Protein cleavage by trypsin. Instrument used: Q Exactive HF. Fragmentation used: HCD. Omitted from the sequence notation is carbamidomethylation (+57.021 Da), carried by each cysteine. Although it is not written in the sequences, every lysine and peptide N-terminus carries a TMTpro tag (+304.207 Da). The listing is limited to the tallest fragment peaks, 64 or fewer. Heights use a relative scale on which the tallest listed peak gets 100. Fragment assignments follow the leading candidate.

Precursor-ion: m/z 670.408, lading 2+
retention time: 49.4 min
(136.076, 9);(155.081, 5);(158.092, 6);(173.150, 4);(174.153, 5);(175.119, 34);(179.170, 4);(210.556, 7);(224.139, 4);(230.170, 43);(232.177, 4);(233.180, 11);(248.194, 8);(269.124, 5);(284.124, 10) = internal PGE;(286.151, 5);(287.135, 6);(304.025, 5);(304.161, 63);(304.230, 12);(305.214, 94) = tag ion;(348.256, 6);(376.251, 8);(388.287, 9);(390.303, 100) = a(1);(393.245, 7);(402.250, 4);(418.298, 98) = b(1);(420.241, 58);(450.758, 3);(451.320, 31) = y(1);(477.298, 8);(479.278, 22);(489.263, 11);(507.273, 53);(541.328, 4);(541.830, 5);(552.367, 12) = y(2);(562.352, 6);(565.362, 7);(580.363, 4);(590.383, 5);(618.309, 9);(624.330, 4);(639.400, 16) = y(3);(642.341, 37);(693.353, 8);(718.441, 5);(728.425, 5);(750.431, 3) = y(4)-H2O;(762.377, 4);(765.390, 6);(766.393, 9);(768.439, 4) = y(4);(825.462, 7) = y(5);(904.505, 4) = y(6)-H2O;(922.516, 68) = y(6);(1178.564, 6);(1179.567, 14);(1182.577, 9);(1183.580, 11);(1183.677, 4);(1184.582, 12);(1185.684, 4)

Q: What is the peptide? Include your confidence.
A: IPGESTK [almost certain, 99%]

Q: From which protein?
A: Omega-amidase NIT2 (Nit2, Q497B0), residues 61 to 67.

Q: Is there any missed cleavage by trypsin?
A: None present.